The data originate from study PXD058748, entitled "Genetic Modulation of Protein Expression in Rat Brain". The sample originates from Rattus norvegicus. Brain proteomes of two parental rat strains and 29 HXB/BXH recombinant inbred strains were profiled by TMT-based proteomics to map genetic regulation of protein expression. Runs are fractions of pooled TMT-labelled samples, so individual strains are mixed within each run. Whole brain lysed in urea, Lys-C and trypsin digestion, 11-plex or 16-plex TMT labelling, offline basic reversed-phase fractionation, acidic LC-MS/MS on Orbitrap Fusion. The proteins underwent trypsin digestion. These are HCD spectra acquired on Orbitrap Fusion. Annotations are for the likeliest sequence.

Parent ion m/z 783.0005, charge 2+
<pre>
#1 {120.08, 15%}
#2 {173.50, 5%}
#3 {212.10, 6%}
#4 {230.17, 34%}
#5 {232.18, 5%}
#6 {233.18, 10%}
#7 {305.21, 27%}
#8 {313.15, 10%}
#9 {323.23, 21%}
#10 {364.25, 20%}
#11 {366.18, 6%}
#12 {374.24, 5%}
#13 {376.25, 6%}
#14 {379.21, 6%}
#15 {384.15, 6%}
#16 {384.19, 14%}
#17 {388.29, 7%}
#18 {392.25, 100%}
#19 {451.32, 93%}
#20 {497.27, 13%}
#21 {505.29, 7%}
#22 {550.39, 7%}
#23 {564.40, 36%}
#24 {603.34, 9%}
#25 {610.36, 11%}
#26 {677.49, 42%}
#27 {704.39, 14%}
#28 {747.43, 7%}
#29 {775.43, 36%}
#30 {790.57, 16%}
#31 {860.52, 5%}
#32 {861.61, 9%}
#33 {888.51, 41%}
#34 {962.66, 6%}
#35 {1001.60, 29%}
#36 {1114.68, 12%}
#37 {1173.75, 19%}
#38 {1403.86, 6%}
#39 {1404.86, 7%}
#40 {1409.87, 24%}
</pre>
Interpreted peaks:
451.32	y1 +K(+304.21)
564.40	y2 +I
677.49	y3 +L
790.57	y4 +I
861.61	y5 +A
962.66	y6 +T
1173.75	y8 +PN
392.25	b1 +(+304.21)-S
603.34	b3 +PN
704.39	b4 +T
775.43	b5 +A
888.51	b6 +I
1001.60	b7 +L
1114.68	b8 +I
364.25	a1
747.43	a5
860.52	a6
212.10	int PN
313.15	int PNT
384.19	int PNTA
497.27	int PNTAI
610.36	int PNTAIL
305.21	intact tag
Putative peptide: (+304.21)-SPNTAILIK(+304.21) (99%)
PTMs: a TMTpro tag on the N-terminus and a TMTpro tag on K9 | Calculated mass: 1563.9845 Da | Precursor mass error: +1.2 ppm | Explained intensity: 77% | Backbone bonds with an ion: 7 of 8 | Order not shown by the fragments: P2-N3